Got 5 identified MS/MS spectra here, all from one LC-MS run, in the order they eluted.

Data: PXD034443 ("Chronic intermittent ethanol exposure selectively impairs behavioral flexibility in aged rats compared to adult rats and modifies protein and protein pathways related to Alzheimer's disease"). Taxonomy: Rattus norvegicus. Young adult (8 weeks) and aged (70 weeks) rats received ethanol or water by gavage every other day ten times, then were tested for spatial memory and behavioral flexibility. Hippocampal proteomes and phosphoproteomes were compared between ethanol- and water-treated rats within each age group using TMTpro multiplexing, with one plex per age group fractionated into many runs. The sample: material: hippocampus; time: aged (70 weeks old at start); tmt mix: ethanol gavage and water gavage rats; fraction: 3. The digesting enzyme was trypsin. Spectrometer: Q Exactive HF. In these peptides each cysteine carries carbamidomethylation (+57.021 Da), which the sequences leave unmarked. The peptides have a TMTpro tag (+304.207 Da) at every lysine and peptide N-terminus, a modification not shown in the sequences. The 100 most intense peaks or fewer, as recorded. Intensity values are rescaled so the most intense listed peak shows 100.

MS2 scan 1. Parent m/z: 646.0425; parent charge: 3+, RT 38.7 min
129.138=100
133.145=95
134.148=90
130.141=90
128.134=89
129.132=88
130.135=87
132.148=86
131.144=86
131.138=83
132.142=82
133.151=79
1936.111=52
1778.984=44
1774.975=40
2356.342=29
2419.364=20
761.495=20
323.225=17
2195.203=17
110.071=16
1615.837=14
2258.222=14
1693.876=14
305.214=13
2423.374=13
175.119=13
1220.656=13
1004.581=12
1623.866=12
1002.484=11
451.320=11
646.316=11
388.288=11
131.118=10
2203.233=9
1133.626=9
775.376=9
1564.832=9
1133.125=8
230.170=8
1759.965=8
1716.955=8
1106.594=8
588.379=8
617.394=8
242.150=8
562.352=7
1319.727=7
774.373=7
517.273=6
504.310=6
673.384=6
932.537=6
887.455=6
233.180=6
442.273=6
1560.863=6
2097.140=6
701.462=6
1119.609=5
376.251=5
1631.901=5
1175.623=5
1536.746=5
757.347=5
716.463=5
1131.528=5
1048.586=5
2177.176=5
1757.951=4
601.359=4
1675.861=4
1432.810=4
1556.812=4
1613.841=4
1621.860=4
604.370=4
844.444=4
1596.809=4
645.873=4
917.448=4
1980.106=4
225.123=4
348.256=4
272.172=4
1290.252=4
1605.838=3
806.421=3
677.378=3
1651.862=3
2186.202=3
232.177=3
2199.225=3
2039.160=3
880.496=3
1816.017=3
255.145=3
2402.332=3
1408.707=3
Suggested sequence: AQLVTDQDGKPR
Confidence: very high, 99%
Also possible: none close
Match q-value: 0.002
Fragment matches:
tag reporter	128.134
tag reporter	129.132
tag reporter	129.138
tag reporter	130.135
tag reporter	130.141
tag reporter	131.138
tag reporter	131.144
tag reporter	132.142
tag reporter	132.148
tag reporter	133.145
tag reporter	133.151
tag reporter	134.148
y1	175.119
y2-NH3	255.145
y2	272.172
cleaved tag	305.214
a1	348.256
b1	376.251
b2	504.310
b3	617.394
b4	716.463
y4	761.495
b6	932.537
y6	1004.581
y7	1119.609
b8	1175.623
y8	1220.656
y9	1319.727
y10	1432.810
y11	1560.863
p	1936.111

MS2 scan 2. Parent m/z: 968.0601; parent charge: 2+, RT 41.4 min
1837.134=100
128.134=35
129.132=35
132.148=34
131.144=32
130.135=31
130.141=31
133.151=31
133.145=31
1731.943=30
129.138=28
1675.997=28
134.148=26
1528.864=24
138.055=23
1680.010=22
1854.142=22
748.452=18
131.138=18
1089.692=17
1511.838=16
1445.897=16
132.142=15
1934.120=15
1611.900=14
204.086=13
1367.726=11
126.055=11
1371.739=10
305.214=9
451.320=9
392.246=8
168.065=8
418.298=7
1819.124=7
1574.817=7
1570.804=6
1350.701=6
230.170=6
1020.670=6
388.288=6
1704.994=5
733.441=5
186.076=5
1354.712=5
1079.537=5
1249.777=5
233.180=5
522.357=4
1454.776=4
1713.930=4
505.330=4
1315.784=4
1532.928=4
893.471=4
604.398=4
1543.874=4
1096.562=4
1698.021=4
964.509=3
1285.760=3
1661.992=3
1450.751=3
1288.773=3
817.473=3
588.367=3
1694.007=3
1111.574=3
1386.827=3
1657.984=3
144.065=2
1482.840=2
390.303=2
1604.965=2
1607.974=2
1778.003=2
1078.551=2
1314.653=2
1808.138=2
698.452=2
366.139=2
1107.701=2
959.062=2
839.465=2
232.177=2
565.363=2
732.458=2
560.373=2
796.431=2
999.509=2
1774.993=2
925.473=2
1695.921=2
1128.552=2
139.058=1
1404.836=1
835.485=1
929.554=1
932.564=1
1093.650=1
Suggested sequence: SPVKS[+79.9663]PEAK
Confidence: very high, 99%
Also possible: none close
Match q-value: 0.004
Fragment matches:
tag reporter	128.134
tag reporter	129.132
tag reporter	129.138
tag reporter	130.135
tag reporter	130.141
tag reporter	131.138
tag reporter	131.144
tag reporter	132.142
tag reporter	132.148
tag reporter	133.145
tag reporter	133.151
tag reporter	134.148
cleaved tag	305.214
b1	392.246
y1	451.320
y2-NH3	505.330
y2	522.357
a3	560.373
b3	588.367
y4	748.452
y5-H3PO4	817.473
p-H2O²⁺	959.062
b4	1020.670
b5-H3PO4	1089.692
y6-H3PO4	1249.777
b7-H3PO4	1315.784
b8-H3PO4	1386.827
y8-H3PO4	1445.897
y8	1543.874

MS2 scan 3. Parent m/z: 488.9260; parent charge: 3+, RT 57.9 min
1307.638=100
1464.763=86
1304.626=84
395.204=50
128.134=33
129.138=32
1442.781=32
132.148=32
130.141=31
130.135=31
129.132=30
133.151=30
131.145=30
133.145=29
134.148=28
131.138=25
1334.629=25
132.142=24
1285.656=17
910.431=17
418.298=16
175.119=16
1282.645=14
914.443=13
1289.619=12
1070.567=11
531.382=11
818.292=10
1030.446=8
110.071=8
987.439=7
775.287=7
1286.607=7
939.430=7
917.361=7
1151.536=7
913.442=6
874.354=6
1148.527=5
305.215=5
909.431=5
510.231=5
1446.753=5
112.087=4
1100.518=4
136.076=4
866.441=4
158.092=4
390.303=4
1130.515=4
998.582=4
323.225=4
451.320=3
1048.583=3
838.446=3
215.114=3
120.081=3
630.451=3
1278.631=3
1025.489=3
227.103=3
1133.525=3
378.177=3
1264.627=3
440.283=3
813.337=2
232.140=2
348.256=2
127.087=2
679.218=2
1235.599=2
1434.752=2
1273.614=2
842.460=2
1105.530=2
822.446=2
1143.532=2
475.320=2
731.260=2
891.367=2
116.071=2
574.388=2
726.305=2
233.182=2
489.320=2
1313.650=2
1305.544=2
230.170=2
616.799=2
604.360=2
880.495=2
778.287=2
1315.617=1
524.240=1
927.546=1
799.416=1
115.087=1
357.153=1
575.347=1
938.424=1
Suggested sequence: LLVSSEDYGR with a sodium ion in place of a proton (+21.982 Da); the site is not settled
Confidence: high, 90%
Also possible: none close
Fragment matches:
immonium R-NH3	112.087
tag reporter	128.134
tag reporter	129.132
tag reporter	129.138
tag reporter	130.135
tag reporter	130.141
tag reporter	131.138
tag reporter	131.145
tag reporter	132.142
tag reporter	132.148
tag reporter	133.145
tag reporter	133.151
tag reporter	134.148
immonium Y	136.076
y1-NH3	158.092
y1	175.119
y2-NH3	215.114
y2	232.140
cleaved tag	305.215
y3-NH3	378.177
a1	390.303
y3	395.204
b1	418.298
y4	510.231
y9²⁺	524.240
b2	531.382
b3	630.451
y6-NH3	731.260
y7-NH3	818.292
y8-NH3	917.361
y9-NH3	1030.446
b7	1070.567
p	1464.763

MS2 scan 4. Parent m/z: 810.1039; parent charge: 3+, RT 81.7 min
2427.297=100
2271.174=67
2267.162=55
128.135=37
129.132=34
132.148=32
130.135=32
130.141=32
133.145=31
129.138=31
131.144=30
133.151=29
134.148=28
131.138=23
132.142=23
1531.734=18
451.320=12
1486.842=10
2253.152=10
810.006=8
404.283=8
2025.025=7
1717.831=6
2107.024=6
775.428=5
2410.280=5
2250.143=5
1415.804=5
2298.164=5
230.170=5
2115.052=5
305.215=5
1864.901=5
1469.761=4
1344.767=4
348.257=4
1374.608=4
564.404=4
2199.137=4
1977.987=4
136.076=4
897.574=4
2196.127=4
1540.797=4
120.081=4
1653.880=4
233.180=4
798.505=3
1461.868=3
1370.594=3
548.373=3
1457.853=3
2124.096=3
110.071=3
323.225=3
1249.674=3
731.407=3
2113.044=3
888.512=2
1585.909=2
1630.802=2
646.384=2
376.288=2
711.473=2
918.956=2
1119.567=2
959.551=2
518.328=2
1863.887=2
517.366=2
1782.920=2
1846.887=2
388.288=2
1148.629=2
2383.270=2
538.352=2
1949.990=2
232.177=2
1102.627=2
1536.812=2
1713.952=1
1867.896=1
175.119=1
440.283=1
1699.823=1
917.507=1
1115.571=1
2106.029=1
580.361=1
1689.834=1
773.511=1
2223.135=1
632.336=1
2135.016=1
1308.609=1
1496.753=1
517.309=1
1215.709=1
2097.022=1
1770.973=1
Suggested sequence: VNQELAGYTGGDVSFIK and a sodium ion in place of a proton (+21.982 Da), position not fixed by the fragments
Confidence: high, 90%
Also possible: none close
Fragment matches:
immonium F	120.081
tag reporter	128.135
tag reporter	129.132
tag reporter	129.138
tag reporter	130.135
tag reporter	130.141
tag reporter	131.138
tag reporter	131.144
tag reporter	132.142
tag reporter	132.148
tag reporter	133.145
tag reporter	133.151
tag reporter	134.148
immonium Y	136.076
cleaved tag	305.215
a1	376.288
b1	404.283
y5-H2O²⁺	440.283
y1	451.320
b2	518.328
y2	564.404
b3	646.384
y3	711.473
b4	775.428
y4	798.505
b5	888.512
y5	897.574
b6	959.551
y8	1148.629
y9	1249.674
y11	1469.761
b12	1531.734
y12	1540.797
b13	1630.802
y13	1653.880
a14	1689.834
b14-H2O	1699.823
b14	1717.831
y14	1782.920
b15-H2O	1846.887
b15	1864.901
a16	1949.990
b16	1977.987
y16	2025.025

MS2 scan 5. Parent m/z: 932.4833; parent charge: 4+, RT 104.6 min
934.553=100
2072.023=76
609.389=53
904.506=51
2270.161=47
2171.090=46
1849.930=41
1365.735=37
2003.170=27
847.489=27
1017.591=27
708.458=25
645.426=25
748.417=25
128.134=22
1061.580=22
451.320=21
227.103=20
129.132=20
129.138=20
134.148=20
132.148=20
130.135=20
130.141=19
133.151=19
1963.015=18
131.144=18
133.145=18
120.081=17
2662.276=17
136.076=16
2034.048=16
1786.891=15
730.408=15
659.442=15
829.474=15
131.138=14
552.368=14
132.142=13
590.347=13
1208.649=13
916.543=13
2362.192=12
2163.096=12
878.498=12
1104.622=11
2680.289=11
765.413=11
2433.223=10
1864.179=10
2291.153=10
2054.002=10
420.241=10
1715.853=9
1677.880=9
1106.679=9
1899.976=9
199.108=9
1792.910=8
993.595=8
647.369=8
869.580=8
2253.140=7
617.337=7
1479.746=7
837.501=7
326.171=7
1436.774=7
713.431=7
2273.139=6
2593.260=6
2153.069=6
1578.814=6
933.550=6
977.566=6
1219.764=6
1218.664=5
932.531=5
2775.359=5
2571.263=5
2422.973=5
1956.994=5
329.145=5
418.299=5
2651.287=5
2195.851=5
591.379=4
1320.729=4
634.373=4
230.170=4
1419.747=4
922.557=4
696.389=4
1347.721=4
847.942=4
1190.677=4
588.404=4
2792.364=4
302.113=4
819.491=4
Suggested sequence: DGIGTVGISNFAQEALGDVVYCSLPEVGTK and a sodium ion in place of a proton (+21.982 Da), position not fixed by the fragments
Confidence: high, 90%
Also possible: none close
Fragment matches:
immonium F	120.081
tag reporter	128.134
tag reporter	129.132
tag reporter	129.138
tag reporter	130.135
tag reporter	130.141
tag reporter	131.138
tag reporter	131.144
tag reporter	132.142
tag reporter	132.148
tag reporter	133.145
tag reporter	133.151
tag reporter	134.148
immonium Y	136.076
int PE-CO	199.108
int PE	227.103
int PEV	326.171
b1	420.241
y1	451.320
y2	552.368
b3	590.347
y3-H2O	591.379
y3	609.389
b4	647.369
y4	708.458
b5-H2O	730.408
b5	748.417
y5-H2O	819.491
b6-H2O	829.474
y5	837.501
b6	847.489
b7	904.506
y6-H2O	916.543
y6	934.553
b8	1017.591
b9	1104.622
a10	1190.677
b10	1218.664
b11-H2O	1347.721
b11	1365.735
b12-NH3	1419.747
b12	1436.774
b14	1715.853
b15	1786.891
b16	1899.976
b17	1956.994
b18-H2O	2054.002
b18	2072.023
b19-H2O	2153.069
y17	2163.096
b19	2171.090
b20-NH3	2253.140
b20	2270.161
y18-H2O	2273.139
y18	2291.153
y19	2362.192
b21	2433.223
b22	2593.260
b23-H2O	2662.276
b23	2680.289
b24-H2O	2775.359